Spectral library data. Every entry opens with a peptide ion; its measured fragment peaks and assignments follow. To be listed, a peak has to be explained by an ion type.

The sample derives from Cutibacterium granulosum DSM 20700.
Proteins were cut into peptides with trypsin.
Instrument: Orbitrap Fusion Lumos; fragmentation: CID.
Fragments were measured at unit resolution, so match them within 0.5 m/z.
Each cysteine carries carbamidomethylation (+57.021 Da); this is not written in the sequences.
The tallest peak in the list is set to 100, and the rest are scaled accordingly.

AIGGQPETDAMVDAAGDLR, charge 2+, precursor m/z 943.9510
399.15/16 "a_5";
427.19/39 "b_5";
531.48/33 "y_5";
602.31/15 "y_6";
653.26/15 "b_7";
717.34/46 "y_7";
718.41/25 "y_7 13C";
731.23/20 "y_14++";
816.55/22 "y_8";
851.95/16 "y_17++";
947.52/17 "y_9";
948.44/13 "y_9 13C";
1018.52/21 "y_10";
1133.58/16 "y_11";
1170.78/14 "b_12";
1234.62/14 "y_12";
1285.71/16 "b_13";
1460.86/89 "y_14";
1461.78/100 "y_14 13C"
Certainty: 0.99

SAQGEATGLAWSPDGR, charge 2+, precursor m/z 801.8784
444.26/55 "y_4";
531.25/100 "y_5";
532.27/21 "y_5 13C";
717.37/59 "y_6";
718.29/16 "y_6 13C";
723.15/18 "y_14++";
788.38/58 "y_7";
789.50/18 "y_7 13C";
815.44/16 "b_9";
868.46/20 "b_10-H2O";
886.48/23 "b_10";
958.59/26 "y_9";
1044.48/12 "a_11";
1059.68/24 "y_10";
1072.53/46 "b_11";
1073.69/14 "b_11 13C";
1130.67/11 "y_11";
1159.62/16 "b_12"
Certainty: 0.99

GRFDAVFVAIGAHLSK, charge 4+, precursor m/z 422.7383
306.82/8 "y_6++";
323.72/26 "b_6++";
347.14/5 "y_3";
348.38/16 "y_10+++";
363.33/21 "y_7++";
397.41/20 "b_7++";
398.88/25 "y_8++";
405.19/39 "y_12+++";
447.00/18 "b_8++";
448.23/32 "y_9++ or b_13+++";
482.26/7 "b_9++";
521.96/100 "y_10++";
547.27/28 "b_5";
548.22/7 "b_5 13C";
571.45/4 "y_11++";
646.39/66 "b_6";
647.43/19 "b_6 13C";
793.52/15 "b_7";
796.53/5 "y_8"
Certainty: 0.99

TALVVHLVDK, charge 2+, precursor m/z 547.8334
173.02/14 "b_2";
262.17/11 "y_2";
286.14/52 "b_3";
357.24/15 "a_4";
361.21/8 "y_3";
367.20/12 "b_4-H2O";
385.23/27 "b_4";
405.56/5 "y_7++";
461.95/78 "y_8++";
466.29/8 "b_5-H2O";
474.32/15 "y_4";
484.33/9 "b_5";
497.59/8 "y_9++";
611.42/49 "y_5";
612.40/13 "y_5 13C";
621.41/10 "b_6";
710.52/100 "y_6";
711.51/34 "y_6 13C";
734.48/11 "b_7";
809.56/57 "y_7";
810.56/28 "y_7 13C";
833.55/14 "b_8";
834.54/5 "b_8 13C";
922.65/33 "y_8";
923.67/11 "y_8 13C";
948.64/14 "b_9";
949.66/5 "b_9 13C"
Certainty: 0.99